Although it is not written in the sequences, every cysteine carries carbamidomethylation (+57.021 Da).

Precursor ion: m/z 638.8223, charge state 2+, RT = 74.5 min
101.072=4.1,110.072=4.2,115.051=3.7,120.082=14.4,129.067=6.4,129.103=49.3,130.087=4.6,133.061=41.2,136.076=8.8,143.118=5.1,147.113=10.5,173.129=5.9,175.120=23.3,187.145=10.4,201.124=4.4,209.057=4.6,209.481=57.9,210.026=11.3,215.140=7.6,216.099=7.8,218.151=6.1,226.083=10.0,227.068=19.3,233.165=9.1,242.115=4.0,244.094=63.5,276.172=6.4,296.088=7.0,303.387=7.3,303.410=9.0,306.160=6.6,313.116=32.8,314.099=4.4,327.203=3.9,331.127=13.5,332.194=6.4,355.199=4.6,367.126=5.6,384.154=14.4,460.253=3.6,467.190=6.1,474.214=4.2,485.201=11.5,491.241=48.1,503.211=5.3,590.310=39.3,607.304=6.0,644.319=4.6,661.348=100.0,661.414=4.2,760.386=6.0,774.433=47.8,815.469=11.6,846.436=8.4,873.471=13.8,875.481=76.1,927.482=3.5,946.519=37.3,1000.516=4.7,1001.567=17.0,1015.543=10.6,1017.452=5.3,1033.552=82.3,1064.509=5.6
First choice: DQSATIAVGQMR [almost certain, 99%]
Modified residues: none | Chemical formula: C51H89N17O19S | Monoisotopic mass: 1275.6241 Da | Matched intensity: 63% | Bonds covered: 9 of 11 | Source protein: Nitrilase and fragile histidine triad fusion protein NitFhit (NitFhit, O76464) | Position in protein: 30-41 | Organism: Drosophila melanogaster
Identified fragments: imm Q at 101.07, y1 at 175.12, int. TI-CO at 187.15, int. TI at 215.14, a2 at 216.10, b2-H2O at 226.08, b2-NH3 at 227.07, b2 at 244.09, y2 at 306.16, b3-H2O at 313.12, b3-NH3 at 314.10, b3 at 331.13, b4-H2O at 384.15, y4-NH3 at 474.21, b5-H2O at 485.20, y4 at 491.24, b5 at 503.21, y5 at 590.31, y6-NH3 at 644.32, y6 at 661.35, y7 at 774.43, y8 at 875.48, y9 at 946.52, y10-H2O at 1015.54, y10 at 1033.55

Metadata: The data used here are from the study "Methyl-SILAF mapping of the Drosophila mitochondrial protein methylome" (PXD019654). Sample source (organism): Drosophila melanogaster. Protein cleavage by trypsin. The experiment used HCD for fragmentation.